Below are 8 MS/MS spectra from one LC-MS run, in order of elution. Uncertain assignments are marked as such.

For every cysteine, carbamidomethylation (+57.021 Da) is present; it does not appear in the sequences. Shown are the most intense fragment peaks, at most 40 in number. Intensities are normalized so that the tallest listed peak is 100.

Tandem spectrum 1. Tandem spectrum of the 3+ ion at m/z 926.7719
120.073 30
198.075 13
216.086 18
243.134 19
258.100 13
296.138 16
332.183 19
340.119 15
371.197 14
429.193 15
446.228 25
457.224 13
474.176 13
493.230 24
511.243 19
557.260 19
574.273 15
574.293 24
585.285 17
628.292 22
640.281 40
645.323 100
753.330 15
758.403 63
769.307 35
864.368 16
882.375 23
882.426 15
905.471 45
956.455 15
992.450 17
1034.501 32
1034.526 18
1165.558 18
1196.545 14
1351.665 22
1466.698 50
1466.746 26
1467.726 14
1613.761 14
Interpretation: (-17.03)-QALSQEEIQNKVDFMEFLAQNNAK, confident, 99%
Formula: C121H188N32O41S
Order not shown by the fragments: Q1-Q5, E7-I8, Q9-V12, N22-K24
Interpreted peaks:
y6+ 645.323
y7+ 758.403
b13+ 1466.698
y8+ 905.471
b6+ 640.281
y4+ 446.228
b5-H2O+ 493.230
y5+ 574.293
y6-NH3+ 628.292
b12+ 1351.665
y3+ 332.183
y5-NH3+ 557.260
b5+ 511.243
y9+ 1034.526
y10+ 1165.558
b9-H2O+ 992.450
y10-H2O++ 574.273
b8+ 882.426
y7-NH3++ 371.197
b14+ 1613.761
int SQEE 474.176

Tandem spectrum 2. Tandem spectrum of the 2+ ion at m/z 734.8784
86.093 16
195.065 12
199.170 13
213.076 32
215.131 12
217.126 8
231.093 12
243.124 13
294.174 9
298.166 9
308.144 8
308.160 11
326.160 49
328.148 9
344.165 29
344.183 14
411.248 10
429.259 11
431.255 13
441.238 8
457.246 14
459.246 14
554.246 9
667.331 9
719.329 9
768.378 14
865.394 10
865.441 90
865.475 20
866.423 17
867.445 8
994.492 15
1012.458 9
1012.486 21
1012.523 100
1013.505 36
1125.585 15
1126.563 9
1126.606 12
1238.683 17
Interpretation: ETLIFPTLFMEK, tentative, 45%; else ETLIFPTIFMEK, tentative, 45%
The I/L forms fit the peaks equally well.
Interpreted peaks for the first candidate:
y8+ 1012.523
y7+ 865.441
y10+ 1238.683
y8-H2O+ 994.492
y9+ 1125.585
b3+ 344.183

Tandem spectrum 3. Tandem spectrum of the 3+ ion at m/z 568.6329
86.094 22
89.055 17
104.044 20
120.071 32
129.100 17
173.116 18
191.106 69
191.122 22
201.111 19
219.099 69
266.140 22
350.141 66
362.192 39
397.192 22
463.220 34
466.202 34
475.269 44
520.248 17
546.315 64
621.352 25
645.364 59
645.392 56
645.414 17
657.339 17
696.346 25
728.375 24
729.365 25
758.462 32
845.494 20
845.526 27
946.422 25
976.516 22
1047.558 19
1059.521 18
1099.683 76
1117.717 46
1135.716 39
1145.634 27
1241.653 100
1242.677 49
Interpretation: AFMLPPAMSLVALSQK, fairly confident, 90%
Formula: C78H130N18O20S2
Order not shown by the fragments: A1-L4, A12-K16
Interpreted peaks:
y5+ 546.315
y6+ 645.392
y7+ 758.462
y12++ 621.352
b7+ 728.375
imm L/I 86.094
y8+ 845.494
y10+ 1047.558
b10+ 1059.521
b6+ 657.339
y1-H2O+ 129.100

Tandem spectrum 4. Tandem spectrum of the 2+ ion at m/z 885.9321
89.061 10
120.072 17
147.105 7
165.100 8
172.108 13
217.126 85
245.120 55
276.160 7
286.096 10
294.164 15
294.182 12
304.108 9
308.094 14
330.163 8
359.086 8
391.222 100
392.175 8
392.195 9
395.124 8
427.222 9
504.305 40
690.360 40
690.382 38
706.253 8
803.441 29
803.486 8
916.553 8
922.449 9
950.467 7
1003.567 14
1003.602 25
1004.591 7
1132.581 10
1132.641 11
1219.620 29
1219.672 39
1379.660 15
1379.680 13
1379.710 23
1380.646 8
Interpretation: MLFCSESLLGELPFK, confident, 99%
Formula: C81H127N17O23S2
Order not shown by the fragments: M1-F3, G10-L12, F14-K15
Interpreted peaks:
y12++ 690.360
y11+ 1219.672
y6+ 690.382
y9+ 1003.567
y12+ 1379.680
y2+ 294.182
y10+ 1132.641
b3+ 392.195
y8+ 916.553
b12+ 1380.646

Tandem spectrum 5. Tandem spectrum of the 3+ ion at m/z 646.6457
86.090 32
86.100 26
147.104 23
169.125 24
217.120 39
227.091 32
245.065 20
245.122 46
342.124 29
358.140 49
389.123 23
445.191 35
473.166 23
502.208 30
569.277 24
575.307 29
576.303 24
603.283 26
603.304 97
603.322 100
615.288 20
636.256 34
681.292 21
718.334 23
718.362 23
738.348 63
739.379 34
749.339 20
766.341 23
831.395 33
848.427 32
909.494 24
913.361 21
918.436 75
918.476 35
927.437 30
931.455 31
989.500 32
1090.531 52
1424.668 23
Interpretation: IMLFDEVTASLDPEMVK, fairly confident, 90%
Formula: C86H140N18O28S2
Order not shown by the fragments: I1-E6, S10-L11, P13-K17
Interpreted peaks:
y5+ 603.322
y10+ 1090.531
y4-NH3++ 245.122
int DEVT 445.191
y8+ 918.476
y9+ 989.500
b7+ 848.427
b8-H2O+ 931.455
y6+ 718.334
b6+ 749.339

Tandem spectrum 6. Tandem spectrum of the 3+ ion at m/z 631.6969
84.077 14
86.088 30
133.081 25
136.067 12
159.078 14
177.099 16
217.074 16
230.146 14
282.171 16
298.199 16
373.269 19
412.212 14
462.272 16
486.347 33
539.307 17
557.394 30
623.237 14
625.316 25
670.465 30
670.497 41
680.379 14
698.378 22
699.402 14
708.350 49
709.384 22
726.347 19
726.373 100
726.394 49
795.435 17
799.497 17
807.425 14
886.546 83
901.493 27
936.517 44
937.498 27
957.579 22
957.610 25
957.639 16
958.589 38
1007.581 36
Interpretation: KYGIYTPIASELALLLK, fairly confident, 90%
Formula: C91H149N19O24
Order not shown by the fragments: K1-I4, Y5-T6, P7-I8, S10-E11, A13-K17
Interpreted peaks:
b6+ 726.373
y8+ 886.546
b8+ 936.517
y6+ 670.497
y5+ 557.394
y9+ 957.610
b4+ 462.272

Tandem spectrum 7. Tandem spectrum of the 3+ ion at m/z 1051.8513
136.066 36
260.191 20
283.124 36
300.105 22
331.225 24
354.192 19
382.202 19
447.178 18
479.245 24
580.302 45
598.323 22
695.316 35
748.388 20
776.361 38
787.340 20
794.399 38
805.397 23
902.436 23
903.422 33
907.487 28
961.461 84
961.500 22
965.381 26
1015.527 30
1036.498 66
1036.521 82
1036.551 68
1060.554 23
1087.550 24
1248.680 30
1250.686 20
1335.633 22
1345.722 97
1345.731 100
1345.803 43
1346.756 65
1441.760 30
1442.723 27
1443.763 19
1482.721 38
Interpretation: IEEVHSVLEPSDFYYPPNGLFFEIALK, fairly confident, 90%
Formula: C151H217N31O43
Order not shown by the fragments: I1-V7, P10-D12, P17-A25, L26-K27
Interpreted peaks:
y12+ 1345.731
b9+ 1036.521
b13+ 1482.721
b7+ 794.399
y11+ 1248.680
b8+ 907.487
b12+ 1335.633
y2+ 260.191

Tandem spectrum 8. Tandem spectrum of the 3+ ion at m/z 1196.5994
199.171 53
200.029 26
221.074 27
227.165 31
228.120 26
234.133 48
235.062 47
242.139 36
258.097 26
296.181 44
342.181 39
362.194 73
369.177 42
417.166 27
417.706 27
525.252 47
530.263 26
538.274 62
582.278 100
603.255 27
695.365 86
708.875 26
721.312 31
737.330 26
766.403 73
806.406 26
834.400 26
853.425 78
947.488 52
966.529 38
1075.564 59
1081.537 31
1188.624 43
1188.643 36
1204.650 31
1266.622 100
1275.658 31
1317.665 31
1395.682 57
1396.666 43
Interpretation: IISM(+15.99)SPPSSGGTHLIQILNVMENADLSALGYGASK, tentative, 55%
Interpreted peaks:
y13+ 1266.622
y6+ 582.278
y7+ 695.365
y9+ 853.425
y4+ 362.194
y8+ 766.403
y14+ 1395.682
y5+ 525.252
y10+ 966.529
b14-CH4SO+ 1317.665
y11+ 1081.537
b5-H2O+ 530.263

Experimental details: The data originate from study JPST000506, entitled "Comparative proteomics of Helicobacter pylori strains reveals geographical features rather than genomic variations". The sample: organism: Helicobacter pylori. The digesting enzyme was trypsin.